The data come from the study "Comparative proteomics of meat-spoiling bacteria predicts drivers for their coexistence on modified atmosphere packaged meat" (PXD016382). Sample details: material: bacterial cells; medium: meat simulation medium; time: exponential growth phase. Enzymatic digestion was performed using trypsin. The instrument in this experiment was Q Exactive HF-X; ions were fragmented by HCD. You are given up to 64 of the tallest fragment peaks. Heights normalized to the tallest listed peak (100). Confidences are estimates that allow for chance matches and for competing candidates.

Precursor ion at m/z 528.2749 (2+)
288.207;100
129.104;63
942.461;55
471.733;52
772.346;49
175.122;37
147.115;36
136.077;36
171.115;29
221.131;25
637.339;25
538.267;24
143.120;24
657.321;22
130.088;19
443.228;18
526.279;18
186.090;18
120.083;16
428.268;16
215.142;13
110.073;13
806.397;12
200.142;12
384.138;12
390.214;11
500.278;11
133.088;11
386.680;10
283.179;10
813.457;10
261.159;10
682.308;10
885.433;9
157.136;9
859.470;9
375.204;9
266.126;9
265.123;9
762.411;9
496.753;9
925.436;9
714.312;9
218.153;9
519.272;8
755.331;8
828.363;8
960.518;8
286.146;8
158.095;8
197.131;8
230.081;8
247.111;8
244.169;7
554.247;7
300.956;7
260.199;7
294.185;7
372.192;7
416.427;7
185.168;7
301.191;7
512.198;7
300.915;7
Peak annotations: 147.115 -> y1 | 261.159 -> y2 | 526.279 -> y4 | 657.321 -> y5 | 772.346 -> y6 | 386.680 -> y6 2+ | 885.433 -> y7 | 942.461 -> y8 | 471.733 -> y8 2+ | 171.115 -> b2 | 129.104 -> y1-H2O | 130.088 -> y1-NH3 | 372.192 -> y3-NH3 | 755.331 -> y6-NH3 | 925.436 -> y8-NH3 | 143.120 -> a2 | 519.272 -> precursor-H2O 2+ | 384.138 -> internal DMH | 512.198 -> internal DMHQ | 110.073 -> H immonium
Leading candidate: IGIDMHQNK
Confidence: very high, 99%
Formula: C44H74N14O14S; Calculated mass: 1054.5230 Da; Neutral mass: 1054.535 Da; Order not fixed by the main ion series: H6-Q7